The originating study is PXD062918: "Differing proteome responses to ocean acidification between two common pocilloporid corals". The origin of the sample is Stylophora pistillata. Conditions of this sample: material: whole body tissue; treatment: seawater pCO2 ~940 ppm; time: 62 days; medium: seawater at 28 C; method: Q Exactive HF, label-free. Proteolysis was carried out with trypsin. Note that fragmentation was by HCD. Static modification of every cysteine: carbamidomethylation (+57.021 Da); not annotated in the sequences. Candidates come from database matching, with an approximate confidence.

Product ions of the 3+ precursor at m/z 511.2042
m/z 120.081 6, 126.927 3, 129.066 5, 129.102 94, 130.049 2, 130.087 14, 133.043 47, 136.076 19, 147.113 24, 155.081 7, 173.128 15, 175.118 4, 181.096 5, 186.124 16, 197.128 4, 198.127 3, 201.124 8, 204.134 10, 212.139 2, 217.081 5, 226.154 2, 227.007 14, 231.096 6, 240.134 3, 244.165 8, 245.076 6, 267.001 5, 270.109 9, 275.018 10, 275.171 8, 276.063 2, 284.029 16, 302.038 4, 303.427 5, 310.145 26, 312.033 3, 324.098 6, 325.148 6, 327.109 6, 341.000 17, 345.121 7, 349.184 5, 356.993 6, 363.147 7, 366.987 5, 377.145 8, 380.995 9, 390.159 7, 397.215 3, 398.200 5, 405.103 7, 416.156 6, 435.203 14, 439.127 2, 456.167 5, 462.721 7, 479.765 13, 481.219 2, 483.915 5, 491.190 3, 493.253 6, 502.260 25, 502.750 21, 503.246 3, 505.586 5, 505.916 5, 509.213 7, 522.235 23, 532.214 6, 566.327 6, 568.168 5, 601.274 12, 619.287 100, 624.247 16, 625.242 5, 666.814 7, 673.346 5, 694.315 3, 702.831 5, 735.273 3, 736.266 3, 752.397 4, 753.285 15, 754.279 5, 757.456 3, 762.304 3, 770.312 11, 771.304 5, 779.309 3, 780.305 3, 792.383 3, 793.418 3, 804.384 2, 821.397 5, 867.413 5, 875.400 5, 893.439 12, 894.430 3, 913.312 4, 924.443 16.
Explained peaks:
mz,ion
147.11,y1 +K
204.13,y2 +G
275.17,y3 +A
435.20,y4 +C
522.24,y5 +S
619.29,y6 +P
310.15,y6²⁺
779.31,y7 +C
390.16,y7²⁺
186.12,b2 +GK
349.18,b3 +Y
509.21,b4 +C
624.25,b5 +D
753.29,b6 +E
377.15,b6²⁺
913.31,b7 +C
129.10,y1-H2O
130.09,y1-NH3
601.27,y6-H2O
762.30,y7-NH3
735.27,b6-H2O
736.27,b6-NH3
481.22,a4
327.11,internal CPS-H2O
345.12,internal CPS
416.16,internal PSCA
439.13,internal YCD
568.17,internal YCDE
133.04,immonium C(cam)
136.08,immonium Y
Suggested sequence: GKYCDECPSCAGK, probability 99%
Modified residues: only the fixed ones
Elemental formula: C60H94N18O23S3
Calculated mass: 1530.5901 Da
Precursor mass error: +0.4 ppm
Matched intensity: 53%
Bond coverage: 11 of 12
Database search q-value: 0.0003
Species: Stylophora pistillata
Precursor neutral mass: 1530.591 Da